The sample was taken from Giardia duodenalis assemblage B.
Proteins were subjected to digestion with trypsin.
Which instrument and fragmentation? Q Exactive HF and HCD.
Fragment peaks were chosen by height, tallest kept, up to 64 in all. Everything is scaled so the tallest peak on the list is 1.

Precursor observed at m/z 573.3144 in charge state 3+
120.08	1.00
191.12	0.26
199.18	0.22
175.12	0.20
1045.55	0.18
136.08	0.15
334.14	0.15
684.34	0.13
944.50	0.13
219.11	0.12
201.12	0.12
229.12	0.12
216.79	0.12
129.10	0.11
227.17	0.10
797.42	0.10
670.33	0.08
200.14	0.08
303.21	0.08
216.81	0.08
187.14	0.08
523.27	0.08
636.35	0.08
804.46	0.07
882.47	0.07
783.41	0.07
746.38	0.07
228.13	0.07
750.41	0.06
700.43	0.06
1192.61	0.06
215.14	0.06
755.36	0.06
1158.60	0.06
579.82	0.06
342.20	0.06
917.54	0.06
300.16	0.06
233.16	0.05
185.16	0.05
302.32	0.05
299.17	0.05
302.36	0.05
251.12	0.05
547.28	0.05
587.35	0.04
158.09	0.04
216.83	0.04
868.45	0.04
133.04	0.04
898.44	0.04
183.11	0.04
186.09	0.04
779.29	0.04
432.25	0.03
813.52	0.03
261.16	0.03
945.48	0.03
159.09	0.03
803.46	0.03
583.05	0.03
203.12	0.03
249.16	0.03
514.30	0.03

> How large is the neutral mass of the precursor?
The calculation (m/z − 1.00728) × 3 returns 1716.921 Da.

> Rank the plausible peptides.
FADLLLTFLHDEKR
Posterior probability: 99%

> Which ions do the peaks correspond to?
mz,ion
120.08,immonium F
158.09,y1-NH3
175.12,y1
187.14,internal LT-CO
191.12,a2
199.18,internal LL-CO
201.12,internal DL-CO
215.14,internal LT
219.11,b2
227.17,internal LL
229.12,internal DL
233.16,internal FL-CO
261.16,internal FL
300.16,internal ADL
303.21,y2
334.14,b3
342.20,internal DLL
432.25,y3
523.27,y8++
547.28,y4
579.82,y9++
636.35,y10++
684.34,y5
750.41,y12++
797.42,y6
944.50,y7
1045.55,y8

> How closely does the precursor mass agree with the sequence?
The calculated m/z equals 573.3139; accordingly, the error equals +0.9 ppm.

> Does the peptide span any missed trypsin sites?
1, after K13.